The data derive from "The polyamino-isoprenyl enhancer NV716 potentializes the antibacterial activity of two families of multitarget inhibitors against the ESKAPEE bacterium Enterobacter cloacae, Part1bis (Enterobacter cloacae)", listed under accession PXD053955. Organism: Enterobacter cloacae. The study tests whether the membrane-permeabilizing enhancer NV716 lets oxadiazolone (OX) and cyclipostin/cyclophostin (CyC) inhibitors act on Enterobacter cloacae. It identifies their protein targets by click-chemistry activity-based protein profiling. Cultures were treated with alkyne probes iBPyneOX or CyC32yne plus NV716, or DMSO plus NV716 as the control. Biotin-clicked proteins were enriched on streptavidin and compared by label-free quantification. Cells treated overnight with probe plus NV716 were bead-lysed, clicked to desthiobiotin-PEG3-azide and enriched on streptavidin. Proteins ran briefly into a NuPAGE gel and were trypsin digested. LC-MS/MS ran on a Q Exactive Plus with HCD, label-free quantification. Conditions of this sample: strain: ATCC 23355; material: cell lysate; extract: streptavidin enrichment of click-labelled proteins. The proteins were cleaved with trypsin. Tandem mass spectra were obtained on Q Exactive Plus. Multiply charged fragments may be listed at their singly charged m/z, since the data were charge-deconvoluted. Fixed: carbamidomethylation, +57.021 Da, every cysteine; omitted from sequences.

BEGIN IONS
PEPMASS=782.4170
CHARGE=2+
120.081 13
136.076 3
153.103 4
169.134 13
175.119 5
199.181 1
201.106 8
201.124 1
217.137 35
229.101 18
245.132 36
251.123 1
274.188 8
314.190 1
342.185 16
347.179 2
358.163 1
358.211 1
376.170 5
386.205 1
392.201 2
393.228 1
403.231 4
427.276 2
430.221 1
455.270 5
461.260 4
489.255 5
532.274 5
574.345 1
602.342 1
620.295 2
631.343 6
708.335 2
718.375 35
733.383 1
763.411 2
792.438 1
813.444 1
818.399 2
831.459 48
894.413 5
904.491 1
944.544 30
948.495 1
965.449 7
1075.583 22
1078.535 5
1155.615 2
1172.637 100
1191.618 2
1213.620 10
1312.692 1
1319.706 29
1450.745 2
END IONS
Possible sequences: {"IMFPMIISVEEVR": 0.99}
Modified residues: none
Molecular formula: C71H118N16O19S2
Mass error: -0.4 ppm
Backbone bonds with an ion: 12 of 12
Measured neutral mass: 1562.819 Da
Ion assignments:
120.081,imm(F)
175.119,y1
201.106,internal PM-CO
201.124,internal IS
217.137,a2
229.101,internal PM
245.132,b2
274.188,y2
342.185,internal PMI
358.163,internal VEE
376.170,internal MFP
386.205,y3-NH3
392.201,b3
403.231,y3
455.270,internal PMII
461.260,a4
489.255,b4
532.274,y4
620.295,b5
631.343,y5
718.375,y6
733.383,b6
813.444,y7-H2O
831.459,y7
944.544,y8
1075.583,y9
1155.615,y10-NH3
1172.637,y10
1319.706,y11
1450.745,y12